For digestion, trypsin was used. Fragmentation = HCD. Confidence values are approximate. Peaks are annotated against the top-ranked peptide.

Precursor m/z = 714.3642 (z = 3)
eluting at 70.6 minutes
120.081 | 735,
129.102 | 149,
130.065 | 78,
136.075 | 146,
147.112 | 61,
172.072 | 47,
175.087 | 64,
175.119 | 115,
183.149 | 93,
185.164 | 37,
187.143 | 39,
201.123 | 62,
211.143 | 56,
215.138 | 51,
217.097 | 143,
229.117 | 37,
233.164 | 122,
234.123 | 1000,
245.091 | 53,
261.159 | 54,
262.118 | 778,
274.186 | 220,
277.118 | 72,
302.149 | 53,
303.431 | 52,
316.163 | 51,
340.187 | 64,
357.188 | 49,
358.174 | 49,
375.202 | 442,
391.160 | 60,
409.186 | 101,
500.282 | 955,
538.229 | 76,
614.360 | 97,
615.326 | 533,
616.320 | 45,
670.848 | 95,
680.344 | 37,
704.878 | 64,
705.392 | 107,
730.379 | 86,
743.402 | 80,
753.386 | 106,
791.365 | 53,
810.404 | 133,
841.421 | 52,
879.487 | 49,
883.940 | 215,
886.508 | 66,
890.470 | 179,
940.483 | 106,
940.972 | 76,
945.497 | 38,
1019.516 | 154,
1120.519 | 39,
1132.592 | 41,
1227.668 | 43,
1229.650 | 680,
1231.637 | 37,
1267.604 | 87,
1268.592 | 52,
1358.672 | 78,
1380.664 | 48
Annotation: 175.119 is y1+; 274.186 is y2+; 500.282 is y4+; 743.402 is y6+; 890.470 is y7+; 1019.516 is y8+; 1132.592 is y9+; 1229.650 is y10+; 615.326 is y10++; 753.386 is y12++; 810.404 is y13++; 883.940 is y14++; 940.483 is y15++; 262.118 is b2+; 375.202 is b3+; 670.848 is y11-H2O++; 245.091 is b2-NH3+; 357.188 is b3-H2O+; 358.174 is b3-NH3+; 1380.664 is b11-H2O+; 234.123 is a2+; 183.149 is int(PI-CO); 201.123 is int(EV-CO); 211.143 is int(PI); 229.117 is int(EV); 233.164 is int(FI-CO); 261.159 is int(FI); 277.118 is int(FE); 340.187 is int(EPI); 391.160 is int(NFE); 409.186 is int(FNF); 538.229 is int(FNFE); 730.379 is int(PIEFKD); 120.081 is imm F
Top hit: NFIFNFEPIEFKDPEVR
Estimated probability: 0.99
Alternative assignments: nothing close
Modifications: none
Precursor error: +3.7 ppm
Share of listed intensity explained: 79%
Order taken from the database: N1-F2, F6-E7, K12-D13, P14-E15